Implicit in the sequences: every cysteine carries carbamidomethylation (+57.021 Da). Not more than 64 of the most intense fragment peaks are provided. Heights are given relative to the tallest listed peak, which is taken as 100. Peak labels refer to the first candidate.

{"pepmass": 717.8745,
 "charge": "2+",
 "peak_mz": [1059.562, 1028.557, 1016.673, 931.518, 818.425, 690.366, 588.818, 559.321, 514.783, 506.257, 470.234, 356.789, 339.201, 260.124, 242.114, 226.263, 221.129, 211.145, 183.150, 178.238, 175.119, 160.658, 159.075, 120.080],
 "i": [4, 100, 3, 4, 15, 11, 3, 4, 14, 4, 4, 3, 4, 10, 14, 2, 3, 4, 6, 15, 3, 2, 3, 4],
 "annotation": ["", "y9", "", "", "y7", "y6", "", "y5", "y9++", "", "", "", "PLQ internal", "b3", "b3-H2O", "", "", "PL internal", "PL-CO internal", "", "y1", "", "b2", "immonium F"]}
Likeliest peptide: SATFPLQMEALAR
Reliability: almost certain
Elemental formula: C63H103N17O19S; Monoisotopic mass: 1433.7337 Da; Share of listed intensity explained: 80%; Precursor neutral mass: 1433.734 Da

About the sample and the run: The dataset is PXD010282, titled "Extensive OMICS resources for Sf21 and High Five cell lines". The study covers Spodoptera frugiperda and Trichoplusia ni. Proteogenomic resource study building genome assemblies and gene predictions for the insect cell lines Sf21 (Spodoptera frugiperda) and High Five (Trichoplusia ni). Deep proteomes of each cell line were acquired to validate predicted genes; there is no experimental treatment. Experimental condition: strain: High Five; material: cells; extract: tryptic peptides, high pH reversed-phase prefractionated; method: MaxQuant Andromeda peak list, HCD FTMS. enzyme=trypsin. Fragment m/z values are singly charged equivalents where a charge could be assigned, and as recorded otherwise.